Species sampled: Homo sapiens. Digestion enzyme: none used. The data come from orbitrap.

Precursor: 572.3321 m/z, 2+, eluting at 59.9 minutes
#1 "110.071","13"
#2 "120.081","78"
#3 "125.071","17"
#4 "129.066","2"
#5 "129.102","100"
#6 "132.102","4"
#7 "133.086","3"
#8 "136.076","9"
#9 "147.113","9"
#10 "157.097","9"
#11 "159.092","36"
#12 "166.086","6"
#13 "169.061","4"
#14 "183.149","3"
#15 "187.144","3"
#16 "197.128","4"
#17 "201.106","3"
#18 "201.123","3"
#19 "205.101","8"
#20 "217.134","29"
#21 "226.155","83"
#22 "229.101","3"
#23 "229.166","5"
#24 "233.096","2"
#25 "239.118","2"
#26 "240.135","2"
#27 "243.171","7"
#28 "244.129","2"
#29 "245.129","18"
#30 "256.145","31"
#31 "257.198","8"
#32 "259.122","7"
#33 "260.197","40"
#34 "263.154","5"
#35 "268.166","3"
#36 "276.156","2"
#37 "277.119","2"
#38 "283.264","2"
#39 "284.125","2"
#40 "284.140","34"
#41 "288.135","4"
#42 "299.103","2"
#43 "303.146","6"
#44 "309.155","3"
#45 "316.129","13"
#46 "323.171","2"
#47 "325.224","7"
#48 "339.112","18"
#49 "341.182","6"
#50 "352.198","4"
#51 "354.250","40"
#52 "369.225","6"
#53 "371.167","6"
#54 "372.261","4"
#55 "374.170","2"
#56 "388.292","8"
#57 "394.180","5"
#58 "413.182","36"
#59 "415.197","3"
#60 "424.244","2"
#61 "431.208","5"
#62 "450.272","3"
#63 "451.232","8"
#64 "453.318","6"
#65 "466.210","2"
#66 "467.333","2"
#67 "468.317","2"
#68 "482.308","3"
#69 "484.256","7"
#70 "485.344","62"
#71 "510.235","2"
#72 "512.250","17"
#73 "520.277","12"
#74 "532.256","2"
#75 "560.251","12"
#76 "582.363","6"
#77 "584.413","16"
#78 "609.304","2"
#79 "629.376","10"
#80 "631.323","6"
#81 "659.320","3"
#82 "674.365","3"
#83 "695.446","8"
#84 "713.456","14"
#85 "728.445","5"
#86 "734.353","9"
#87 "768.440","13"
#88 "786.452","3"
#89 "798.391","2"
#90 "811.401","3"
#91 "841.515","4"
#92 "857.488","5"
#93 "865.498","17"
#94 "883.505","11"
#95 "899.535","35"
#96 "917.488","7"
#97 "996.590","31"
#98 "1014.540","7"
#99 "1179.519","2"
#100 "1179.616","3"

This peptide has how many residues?
A total of 9 residues.

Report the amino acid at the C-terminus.
The residue is leucine or isoleucine (L/I).

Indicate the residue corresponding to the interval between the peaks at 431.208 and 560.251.
The spacing comes out at 129.043. That corresponds to glutamate (E), residue mass 129.043.

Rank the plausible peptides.
FPWEVPKKL, probability 0.99

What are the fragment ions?
y1	132.102
y2	260.197
y3	388.292
y4	485.344
y5	584.413
y6	713.456
y7	899.535
y7++	450.272
y8	996.590
b2	245.129
b3	431.208
b4	560.251
b5	659.320
y2-NH3	243.171
y4-H2O	467.333
y4-NH3	468.317
y6-H2O	695.446
a2	217.134
a4	532.256
a5	631.323
internal VPK	325.224
internal PKK	354.250
internal PWE	413.182
internal WEV	415.197
internal VPKK	453.318
internal PWEV	512.250
internal PWEVP	609.304
imm F	120.081
imm W	159.092